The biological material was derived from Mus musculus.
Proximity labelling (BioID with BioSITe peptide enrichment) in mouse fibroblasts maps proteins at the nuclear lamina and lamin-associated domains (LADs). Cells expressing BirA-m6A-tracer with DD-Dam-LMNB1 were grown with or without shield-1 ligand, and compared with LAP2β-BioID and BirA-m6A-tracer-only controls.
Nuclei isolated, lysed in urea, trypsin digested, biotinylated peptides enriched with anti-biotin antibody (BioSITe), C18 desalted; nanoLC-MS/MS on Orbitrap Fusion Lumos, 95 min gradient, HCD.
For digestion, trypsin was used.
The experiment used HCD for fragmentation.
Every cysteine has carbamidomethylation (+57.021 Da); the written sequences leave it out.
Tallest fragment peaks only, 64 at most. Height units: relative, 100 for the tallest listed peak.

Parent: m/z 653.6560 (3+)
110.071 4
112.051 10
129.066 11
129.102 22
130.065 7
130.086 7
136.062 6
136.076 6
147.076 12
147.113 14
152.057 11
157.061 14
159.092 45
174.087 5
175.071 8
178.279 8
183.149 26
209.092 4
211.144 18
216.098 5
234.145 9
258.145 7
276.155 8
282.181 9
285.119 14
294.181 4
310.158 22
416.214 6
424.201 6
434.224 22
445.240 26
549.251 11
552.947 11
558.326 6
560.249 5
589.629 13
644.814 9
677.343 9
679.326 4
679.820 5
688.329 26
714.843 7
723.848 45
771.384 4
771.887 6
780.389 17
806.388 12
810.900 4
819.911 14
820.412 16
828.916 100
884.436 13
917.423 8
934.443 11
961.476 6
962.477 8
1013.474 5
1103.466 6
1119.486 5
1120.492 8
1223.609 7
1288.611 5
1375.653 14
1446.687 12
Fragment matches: 147.113 is y1 +K, 276.155 is y2 +E, 434.224 is y4 +GT, 549.251 is y5 +D, 677.343 is y6 +K, 806.388 is y7 +E, 934.443 is y8 +Q, 1288.611 is y9 +K[Biotin], 644.814 is y9 2+, 1375.653 is y10 +S, 688.329 is y10 2+, 1446.687 is y11 +A, 723.848 is y11 2+, 780.389 is y12 2+ +L, 828.916 is y13 2+ +P, 552.947 is y13 3+, 175.071 is b2 +SS, 129.102 is y1-H2O, 130.086 is y1-NH3, 258.145 is y2-H2O, 416.214 is y4-H2O, 917.423 is y8-NH3, 679.326 is y10-H2O 2+, 679.820 is y10-NH3 2+, 714.843 is y11-H2O 2+, 771.384 is y12-H2O 2+, 819.911 is y13-H2O 2+, 884.436 is y14-NH3 2+, 157.061 is b2-H2O, 285.119 is b3-H2O, 147.076 is a2, 183.149 is internal-PL-CO, 211.144 is internal-PL, 216.098 is internal-SQ, 282.181 is internal-PLA, 771.887 is y12-H2O 2+ isotope, 820.412 is y13-H2O 2+ isotope
Proposed sequence: SSQPLASK[Biotin]QEKDGTEK - 0.90
Modified residues: biotinylation on K8
Intensity explained: 68%
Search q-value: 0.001